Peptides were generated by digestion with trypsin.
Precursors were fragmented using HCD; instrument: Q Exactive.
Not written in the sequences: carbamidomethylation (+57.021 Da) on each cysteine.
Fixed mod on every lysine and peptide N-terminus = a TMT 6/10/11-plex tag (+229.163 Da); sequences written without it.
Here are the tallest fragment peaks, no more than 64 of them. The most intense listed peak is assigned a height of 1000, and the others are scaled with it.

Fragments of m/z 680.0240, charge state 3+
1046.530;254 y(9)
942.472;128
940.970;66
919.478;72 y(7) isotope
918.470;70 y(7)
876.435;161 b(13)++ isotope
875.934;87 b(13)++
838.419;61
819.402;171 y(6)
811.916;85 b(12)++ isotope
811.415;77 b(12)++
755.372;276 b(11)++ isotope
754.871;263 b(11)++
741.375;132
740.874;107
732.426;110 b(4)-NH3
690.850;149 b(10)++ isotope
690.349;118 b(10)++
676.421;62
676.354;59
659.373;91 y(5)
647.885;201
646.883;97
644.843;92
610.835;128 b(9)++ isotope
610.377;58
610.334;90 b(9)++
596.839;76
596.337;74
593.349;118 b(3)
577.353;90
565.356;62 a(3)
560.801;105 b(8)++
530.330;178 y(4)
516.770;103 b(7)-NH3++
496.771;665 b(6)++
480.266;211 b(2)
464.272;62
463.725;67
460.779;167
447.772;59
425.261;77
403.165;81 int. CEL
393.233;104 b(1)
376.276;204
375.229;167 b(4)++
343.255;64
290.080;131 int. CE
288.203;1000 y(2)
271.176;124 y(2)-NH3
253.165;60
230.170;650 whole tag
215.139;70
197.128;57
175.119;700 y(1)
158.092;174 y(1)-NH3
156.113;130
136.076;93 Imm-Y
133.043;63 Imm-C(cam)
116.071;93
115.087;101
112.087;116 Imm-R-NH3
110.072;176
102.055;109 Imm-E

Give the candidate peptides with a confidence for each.
YSLRQDGAVCELEIR 99%